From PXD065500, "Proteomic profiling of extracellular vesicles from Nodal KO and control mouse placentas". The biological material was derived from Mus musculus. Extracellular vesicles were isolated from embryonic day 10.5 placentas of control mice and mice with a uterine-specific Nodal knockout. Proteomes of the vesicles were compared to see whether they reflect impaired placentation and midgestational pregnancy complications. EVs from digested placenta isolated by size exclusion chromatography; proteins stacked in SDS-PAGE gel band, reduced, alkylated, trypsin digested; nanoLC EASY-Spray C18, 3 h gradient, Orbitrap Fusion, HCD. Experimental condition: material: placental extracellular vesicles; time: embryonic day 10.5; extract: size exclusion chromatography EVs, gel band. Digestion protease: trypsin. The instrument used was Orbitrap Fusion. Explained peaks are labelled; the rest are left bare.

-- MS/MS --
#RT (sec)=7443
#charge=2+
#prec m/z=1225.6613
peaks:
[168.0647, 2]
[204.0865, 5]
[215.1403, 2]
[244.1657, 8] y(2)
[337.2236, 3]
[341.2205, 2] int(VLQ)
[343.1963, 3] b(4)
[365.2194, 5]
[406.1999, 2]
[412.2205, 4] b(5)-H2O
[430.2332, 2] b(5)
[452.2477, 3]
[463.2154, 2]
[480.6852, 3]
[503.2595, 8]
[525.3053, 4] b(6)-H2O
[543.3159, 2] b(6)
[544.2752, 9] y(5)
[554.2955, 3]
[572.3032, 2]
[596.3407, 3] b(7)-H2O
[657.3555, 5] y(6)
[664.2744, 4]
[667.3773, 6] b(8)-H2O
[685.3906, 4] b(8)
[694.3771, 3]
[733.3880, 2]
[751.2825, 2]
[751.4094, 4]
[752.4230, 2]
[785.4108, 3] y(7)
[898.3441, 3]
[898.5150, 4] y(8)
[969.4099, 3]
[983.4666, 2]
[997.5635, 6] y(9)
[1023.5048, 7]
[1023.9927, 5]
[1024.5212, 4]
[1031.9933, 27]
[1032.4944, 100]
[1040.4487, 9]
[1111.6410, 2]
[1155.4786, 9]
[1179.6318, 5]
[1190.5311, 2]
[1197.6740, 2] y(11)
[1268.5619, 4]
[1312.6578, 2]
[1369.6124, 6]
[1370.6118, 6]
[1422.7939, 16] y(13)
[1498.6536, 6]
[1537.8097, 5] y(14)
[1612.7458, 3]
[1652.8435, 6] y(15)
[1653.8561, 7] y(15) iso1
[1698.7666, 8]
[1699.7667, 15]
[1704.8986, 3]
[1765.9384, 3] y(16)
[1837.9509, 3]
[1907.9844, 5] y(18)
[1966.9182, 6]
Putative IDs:
1) GAITSIAALDDPQSIVLQLGQDPK	very strong, 99%
Mods: none | Elemental formula: C107H180N28O37 | Theoretical neutral mass: 2449.3064 Da | Error: +0.7 ppm | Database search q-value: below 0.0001 | From protein: Endoglin (Eng, Q63961) | Position in protein: 156-179 | Stretches of unproven order: G1-T4, P12-Q13, S14-I15, G20-D22, P23-K24